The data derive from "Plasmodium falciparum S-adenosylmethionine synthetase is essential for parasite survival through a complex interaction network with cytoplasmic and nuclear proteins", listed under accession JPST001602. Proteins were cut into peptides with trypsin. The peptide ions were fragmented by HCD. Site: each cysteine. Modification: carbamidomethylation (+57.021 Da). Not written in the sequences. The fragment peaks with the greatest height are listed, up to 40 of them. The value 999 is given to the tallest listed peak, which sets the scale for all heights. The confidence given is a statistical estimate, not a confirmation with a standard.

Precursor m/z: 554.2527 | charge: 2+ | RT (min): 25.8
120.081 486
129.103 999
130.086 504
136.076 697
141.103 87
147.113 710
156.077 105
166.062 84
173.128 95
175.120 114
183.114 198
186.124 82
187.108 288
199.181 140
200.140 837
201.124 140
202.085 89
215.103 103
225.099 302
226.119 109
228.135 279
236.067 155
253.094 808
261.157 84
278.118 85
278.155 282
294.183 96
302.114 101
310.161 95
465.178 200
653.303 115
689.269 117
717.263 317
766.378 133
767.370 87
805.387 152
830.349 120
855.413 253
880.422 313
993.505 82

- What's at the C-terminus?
  Lysine (K)

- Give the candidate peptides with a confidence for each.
  #1 DHWDYIMK (prob. 0.98)

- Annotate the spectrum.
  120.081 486 n/a
129.103 999 y1-H2O
130.086 504 y1-NH3
136.076 697 imm(Y)
141.103 87 n/a
147.113 710 y1
156.077 105 n/a
166.062 84 n/a
173.128 95 n/a
175.120 114 n/a
183.114 198 n/a
186.124 82 n/a
187.108 288 n/a
199.181 140 n/a
200.140 837 n/a
201.124 140 n/a
202.085 89 n/a
215.103 103 n/a
225.099 302 a2
226.119 109 n/a
228.135 279 n/a
236.067 155 n/a
253.094 808 b2
261.157 84 n/a
278.118 85 n/a
278.155 282 y2
294.183 96 n/a
302.114 101 n/a
310.161 95 n/a
465.178 200 int(WDY)
653.303 115 n/a
689.269 117 a5
717.263 317 b5
766.378 133 n/a
767.370 87 n/a
805.387 152 n/a
830.349 120 b6
855.413 253 y6
880.422 313 n/a
993.505 82 n/a

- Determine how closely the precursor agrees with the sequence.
  The m/z calculates to 554.2500, so the error is +4.8 ppm.